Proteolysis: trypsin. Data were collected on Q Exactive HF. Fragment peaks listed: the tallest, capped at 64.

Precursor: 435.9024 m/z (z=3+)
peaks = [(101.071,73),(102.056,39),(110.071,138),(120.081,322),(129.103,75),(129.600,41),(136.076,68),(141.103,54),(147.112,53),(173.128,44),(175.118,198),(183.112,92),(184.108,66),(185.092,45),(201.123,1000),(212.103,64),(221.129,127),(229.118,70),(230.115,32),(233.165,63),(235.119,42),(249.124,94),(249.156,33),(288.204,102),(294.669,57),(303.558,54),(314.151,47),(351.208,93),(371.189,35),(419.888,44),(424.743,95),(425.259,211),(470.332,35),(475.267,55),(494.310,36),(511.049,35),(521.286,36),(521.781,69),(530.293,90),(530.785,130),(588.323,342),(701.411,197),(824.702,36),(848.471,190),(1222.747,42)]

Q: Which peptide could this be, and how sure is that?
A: DLQTFLYHLR - very high

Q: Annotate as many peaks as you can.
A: 101.071 (imm(Q)) | 110.071 (imm(H)) | 120.081 (imm(F)) | 136.076 (imm(Y)) | 175.118 (y(1)) | 201.123 (a(2)) | 212.103 (internal QT-18) | 221.129 (internal TF-28) | 229.118 (b(2)) | 230.115 (internal QT) | 249.124 (internal TF) | 288.204 (y(2)) | 294.669 (y(4)^2) | 351.208 (y(5)^2) | 424.743 (y(6)^2) | 425.259 (y(3)) | 475.267 (y(7)^2) | 530.293 (y(8)-18^2) | 530.785 (y(8)-17^2) | 588.323 (y(4)) | 701.411 (y(5)) | 848.471 (y(6))

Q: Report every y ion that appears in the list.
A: y1, y2, y3, y4, y5, y6 and y7.

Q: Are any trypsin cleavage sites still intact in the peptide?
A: It has none.

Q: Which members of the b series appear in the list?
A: b2.

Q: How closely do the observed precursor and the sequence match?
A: The m/z should be 435.9032 in theory, so the error is -1.8 ppm.